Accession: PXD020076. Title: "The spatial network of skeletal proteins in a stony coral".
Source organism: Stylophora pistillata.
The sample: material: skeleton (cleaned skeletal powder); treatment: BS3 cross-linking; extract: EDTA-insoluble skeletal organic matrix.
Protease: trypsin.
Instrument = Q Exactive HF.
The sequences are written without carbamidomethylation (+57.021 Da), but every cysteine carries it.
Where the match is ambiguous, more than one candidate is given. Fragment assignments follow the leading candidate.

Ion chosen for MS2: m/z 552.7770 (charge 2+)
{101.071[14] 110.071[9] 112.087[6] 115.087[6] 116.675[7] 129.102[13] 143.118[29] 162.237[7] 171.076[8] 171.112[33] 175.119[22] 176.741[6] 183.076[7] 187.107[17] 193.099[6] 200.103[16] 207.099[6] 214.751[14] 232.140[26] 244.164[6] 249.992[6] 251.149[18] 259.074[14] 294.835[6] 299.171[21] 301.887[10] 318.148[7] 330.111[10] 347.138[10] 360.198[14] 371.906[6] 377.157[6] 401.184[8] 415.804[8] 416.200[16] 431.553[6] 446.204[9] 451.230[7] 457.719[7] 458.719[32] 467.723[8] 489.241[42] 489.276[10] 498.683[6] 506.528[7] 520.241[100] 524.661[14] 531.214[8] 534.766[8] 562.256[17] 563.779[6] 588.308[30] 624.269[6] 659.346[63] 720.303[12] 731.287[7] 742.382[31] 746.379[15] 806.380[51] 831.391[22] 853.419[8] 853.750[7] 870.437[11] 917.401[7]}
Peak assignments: 175.119 [y1 +R], 232.140 [y2 +G], 360.198 [y3 +Q], 489.241 [y4 +E], 588.308 [y5 +V], 659.346 [y6 +A], 806.380 [y7 +M[Oxidation]], 467.723 [y8^2 +Q], 171.112 [b2 +VA], 299.171 [b3 +Q], 446.204 [b4 +M[Oxidation]], 742.382 [y7-CH4SO], 870.437 [y8-CH4SO], 458.719 [y8-H2O^2], 143.118 [a2], 318.148 [M[Oxidation]AV internal], 347.138 [AQM[Oxidation] internal], 101.071 [imm Q], 112.087 [imm R-NH3]
Top candidate: VAQM[Oxidation]AVEQGR
Estimated probability: 0.99
Modifications: oxidation on M4
Chemical formula: C44H77N15O16S
Error: +0.1 ppm
Share of listed intensity explained: 47%
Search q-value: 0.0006
From protein: Disco-interacting protein 2-like C (DIP2C, A0A2B4SBT5)
Position in protein: 932-941
Species: Stylophora pistillata
Residues the ladder does not order: V1-A2